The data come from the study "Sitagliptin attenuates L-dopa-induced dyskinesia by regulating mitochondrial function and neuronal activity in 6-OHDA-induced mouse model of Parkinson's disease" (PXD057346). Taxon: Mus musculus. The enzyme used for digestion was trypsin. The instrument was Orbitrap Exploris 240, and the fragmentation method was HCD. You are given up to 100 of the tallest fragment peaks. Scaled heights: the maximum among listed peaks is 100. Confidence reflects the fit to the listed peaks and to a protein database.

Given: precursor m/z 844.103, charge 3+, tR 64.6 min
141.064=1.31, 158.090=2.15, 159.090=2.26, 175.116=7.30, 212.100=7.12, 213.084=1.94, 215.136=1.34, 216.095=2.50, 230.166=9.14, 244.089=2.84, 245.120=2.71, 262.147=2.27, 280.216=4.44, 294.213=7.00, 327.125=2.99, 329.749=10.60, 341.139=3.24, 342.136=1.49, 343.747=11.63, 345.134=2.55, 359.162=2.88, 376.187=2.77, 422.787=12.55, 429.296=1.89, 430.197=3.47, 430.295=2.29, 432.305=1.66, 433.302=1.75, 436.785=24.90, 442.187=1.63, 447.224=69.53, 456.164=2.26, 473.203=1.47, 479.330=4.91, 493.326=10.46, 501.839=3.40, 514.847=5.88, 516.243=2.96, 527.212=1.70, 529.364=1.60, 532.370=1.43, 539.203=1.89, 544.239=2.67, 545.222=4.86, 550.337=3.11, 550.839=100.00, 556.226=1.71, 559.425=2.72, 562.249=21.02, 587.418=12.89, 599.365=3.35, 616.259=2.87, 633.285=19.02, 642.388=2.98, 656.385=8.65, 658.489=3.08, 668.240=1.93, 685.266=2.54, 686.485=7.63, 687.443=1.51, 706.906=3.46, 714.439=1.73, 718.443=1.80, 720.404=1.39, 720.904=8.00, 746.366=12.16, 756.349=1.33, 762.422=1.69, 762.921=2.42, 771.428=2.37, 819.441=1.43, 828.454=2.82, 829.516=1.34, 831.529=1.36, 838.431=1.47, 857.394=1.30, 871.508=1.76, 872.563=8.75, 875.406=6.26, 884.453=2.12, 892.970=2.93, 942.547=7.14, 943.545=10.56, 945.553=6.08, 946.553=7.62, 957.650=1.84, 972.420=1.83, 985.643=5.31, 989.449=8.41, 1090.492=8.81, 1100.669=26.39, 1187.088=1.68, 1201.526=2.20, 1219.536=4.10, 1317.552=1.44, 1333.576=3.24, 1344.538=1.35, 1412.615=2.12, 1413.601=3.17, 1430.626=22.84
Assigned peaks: 158.09 y1-17, 159.09 immonium W, 175.12 y1, 212.10 int PN, 213.08 int DP, 216.10 int TN, 230.17 whole tag, 244.09 int NE, 245.12 y2-17, 262.15 y2, 294.21 b1(2+), 327.13 int DPN, 341.14 int PNE, 343.75 b2(2+), 345.13 int NET, 359.16 y3-17, 376.19 y3, 430.20 y4-17, 436.79 b3(2+), 442.19 int PNET, 447.22 y4, 456.16 int DPNE, 493.33 b4(2+), 544.24 y5-18, 545.22 y5-17, 550.84 b5(2+), 556.23 int PNETN, 559.43 a1, 562.25 y5, 587.42 b1, 599.37 b6(2+), 616.26 y6-17, 633.29 y6, 656.39 b7(2+), 658.49 a2, 685.27 int PNETNE, 686.49 b2, 720.90 b8(2+), 746.37 y7, 762.42 b9-18(2+), 762.92 b9-17(2+), 771.43 b9(2+), 819.44 b10-18(2+), 828.45 b10(2+), 838.43 precursor-17(3+), 857.39 y8-18, 872.56 b3, 875.41 y8, 884.45 b11-17(2+), 892.97 b11(2+), 957.65 a4, 972.42 y9-17, 985.64 b4, 989.45 y9, 1090.49 y10, 1100.67 b5, 1201.53 y11-18, 1219.54 y11, 1333.58 y12, 1412.62 y13-18, 1413.60 y13-17, 1430.63 y13
Hits: {"[+229.1629]-K[+229.1629]VWLDPNETNEIAN[+0.9840]ANSR": "99%"}
Modifications: a TMT 6/10/11-plex tag on the N-terminus, a TMT 6/10/11-plex tag on K1 and deamidation on N14
Elemental formula: C104[13C]8H178N28[15N]2O36
Theoretical neutral mass: 2529.3229 Da
Explained intensity: 81%
Bonds covered: 17 of 17
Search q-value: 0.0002
Protein: Large ribosomal subunit protein eL19 (Rpl19, P84099)
Protein positions: 21-38
Observed mass: 2529.287 Da
Residues the ladder does not order: none